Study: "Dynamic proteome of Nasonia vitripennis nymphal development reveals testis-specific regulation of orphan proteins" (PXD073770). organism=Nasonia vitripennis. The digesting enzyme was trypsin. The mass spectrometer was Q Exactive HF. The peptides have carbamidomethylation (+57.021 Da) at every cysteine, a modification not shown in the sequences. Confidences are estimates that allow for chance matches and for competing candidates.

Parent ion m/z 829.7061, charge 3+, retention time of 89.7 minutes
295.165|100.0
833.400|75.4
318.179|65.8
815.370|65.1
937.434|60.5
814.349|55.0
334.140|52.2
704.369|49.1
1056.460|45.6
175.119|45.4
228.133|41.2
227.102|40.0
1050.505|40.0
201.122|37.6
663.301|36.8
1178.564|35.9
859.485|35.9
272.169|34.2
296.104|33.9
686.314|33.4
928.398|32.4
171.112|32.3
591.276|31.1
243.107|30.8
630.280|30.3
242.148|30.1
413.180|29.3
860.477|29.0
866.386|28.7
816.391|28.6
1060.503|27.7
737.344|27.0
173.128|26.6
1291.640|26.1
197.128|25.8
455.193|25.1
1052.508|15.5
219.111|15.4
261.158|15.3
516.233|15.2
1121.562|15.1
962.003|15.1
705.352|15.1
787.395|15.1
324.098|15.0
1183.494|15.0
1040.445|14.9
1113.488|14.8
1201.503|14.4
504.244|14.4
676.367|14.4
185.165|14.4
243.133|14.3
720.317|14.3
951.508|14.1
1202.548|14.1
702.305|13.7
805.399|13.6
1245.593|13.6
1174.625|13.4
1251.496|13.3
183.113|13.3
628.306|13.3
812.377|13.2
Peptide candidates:
1. GIFADSLEPEWCLQNQGSCYL (prob. 90%)
Mods: only the fixed ones
Calculated mass: 2486.0882 Da
Mass error: +3.3 ppm
Backbone bonds with an ion: 9 of 20
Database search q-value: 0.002
Observed mass: 2486.096 Da
Stretches of unproven order: G1-I2, A4-D5, P9-W11, C12-S18, Y20-L21
Annotated peaks: y2 295.165 | y3 455.193 | b2 171.112 | b3 318.179 | b5 504.244 | b6 591.276 | b7 704.369 | b8 833.400 | b11 1245.593 | a7 676.367 | internal FAD 334.140 | internal PEW 413.180 | internal PEWCLQ 814.349